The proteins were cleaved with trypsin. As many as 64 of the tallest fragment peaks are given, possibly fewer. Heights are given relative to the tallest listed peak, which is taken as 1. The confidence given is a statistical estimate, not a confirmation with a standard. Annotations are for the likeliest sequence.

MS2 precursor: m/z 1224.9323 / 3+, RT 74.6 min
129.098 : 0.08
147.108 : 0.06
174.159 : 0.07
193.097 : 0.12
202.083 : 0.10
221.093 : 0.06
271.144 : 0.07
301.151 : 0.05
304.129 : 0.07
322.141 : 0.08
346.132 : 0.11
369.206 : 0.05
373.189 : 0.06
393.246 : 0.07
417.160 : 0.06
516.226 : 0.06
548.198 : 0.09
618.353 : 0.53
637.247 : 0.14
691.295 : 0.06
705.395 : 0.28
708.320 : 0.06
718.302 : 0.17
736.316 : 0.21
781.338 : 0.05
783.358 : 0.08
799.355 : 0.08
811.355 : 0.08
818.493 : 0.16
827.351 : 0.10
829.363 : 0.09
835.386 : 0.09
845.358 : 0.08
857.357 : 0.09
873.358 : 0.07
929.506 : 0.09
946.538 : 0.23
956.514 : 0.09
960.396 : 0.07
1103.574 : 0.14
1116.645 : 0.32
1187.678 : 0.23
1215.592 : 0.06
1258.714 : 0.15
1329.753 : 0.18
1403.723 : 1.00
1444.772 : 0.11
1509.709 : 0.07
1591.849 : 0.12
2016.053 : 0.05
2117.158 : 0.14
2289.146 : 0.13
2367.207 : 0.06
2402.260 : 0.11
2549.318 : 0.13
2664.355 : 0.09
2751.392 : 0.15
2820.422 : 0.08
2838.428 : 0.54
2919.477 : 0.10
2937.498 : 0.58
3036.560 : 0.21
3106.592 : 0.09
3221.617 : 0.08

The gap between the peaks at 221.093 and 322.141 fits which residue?
Here the gap is 101.048, a match for threonine (T) with its residue mass of 101.048.

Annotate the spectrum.
393.246 y3 +FVK
618.353 y5 +PQ
705.395 y6 +S
818.493 y7 +L
946.538 y8 +Q
1116.645 y10 +GI
1187.678 y11 +A
1258.714 y12 +A
1329.753 y13 +A
1444.772 y14 +D
1591.849 y15 +F
2016.053 y19
2289.146 y22 +GDT
2402.260 y23 +L
2549.318 y24 +F
2664.355 y25 +D
2751.392 y26 +S
2838.428 y27 +S
2937.498 y28 +V
3036.560 y29 +V
221.093 b2 +GY
322.141 b3 +T
637.247 b6 +EDA
736.316 b7 +V
835.386 b8 +V
929.506 y8-NH3
2820.422 y27-H2O
2919.477 y28-H2O
304.129 b3-H2O
548.198 b5-H2O
718.302 b7-H2O
193.097 a2
708.320 a7
373.189 internal PQF
417.160 internal TEDA

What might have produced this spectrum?
GYTEDAVVSSDFLGDTHSSIFDAAAGIQLSPQFVK - 99%

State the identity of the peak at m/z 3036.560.
mz=3036.560; ion=y29; description=the last 29 residues (VVSSDFLGDTHSSIFDAAAGIQLSPQFVK), charge 1+

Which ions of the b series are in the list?
b2, b3, b6, b7 and b8.

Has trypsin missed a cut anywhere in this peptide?
No, none.